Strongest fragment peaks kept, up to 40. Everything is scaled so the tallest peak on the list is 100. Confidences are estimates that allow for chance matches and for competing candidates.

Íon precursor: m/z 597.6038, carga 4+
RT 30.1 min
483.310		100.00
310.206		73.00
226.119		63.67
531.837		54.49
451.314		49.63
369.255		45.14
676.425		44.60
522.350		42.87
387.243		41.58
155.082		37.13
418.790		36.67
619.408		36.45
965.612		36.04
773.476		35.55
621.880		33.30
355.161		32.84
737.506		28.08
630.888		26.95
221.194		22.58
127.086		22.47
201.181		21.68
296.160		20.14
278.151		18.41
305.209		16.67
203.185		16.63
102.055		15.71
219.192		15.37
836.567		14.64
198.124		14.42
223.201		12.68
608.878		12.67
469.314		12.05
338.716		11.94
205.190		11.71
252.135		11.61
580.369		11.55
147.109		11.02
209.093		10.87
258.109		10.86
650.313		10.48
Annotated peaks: y1 +K(itraq8) at 451.314; y2 +A at 522.350; y3 +P at 619.408; y3++ at 310.206; y4 +G at 676.425; y4++ at 338.716; y5 +P at 773.476; y5++ at 387.243; b1 +(itraq8)-K(itraq8) at 737.506; b1++ at 369.255; b2 +V at 836.567; b2++ at 418.790; b3 +E at 965.612; b3++ at 483.310; b4++ +P at 531.837; b5++ +P at 580.369; b6++ +T at 630.888; b6-H2O++ at 621.880; int PG-CO at 127.086; int PG at 155.082; int PPT at 296.160; int PPTPQE at 650.313; Imm-E at 102.055; tag ion at 305.209
Interpretation: (itraq8)-K(itraq8)VEPPTPQEPGPAK(itraq8)
Probability: 99%
Monoisotopic mass: 2386.3988 Da
Stretches of unproven order: P7-E9

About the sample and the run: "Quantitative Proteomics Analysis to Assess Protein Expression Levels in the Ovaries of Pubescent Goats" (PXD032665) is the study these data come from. This sample is of Capra hircus origin. Conditions of this sample: strain: Anhui white goat; material: ovary; itraq mix: prepubertal and pubertal ovaries. Proteolysis was carried out with trypsin. Instrument of acquisition: Q Exactive HF.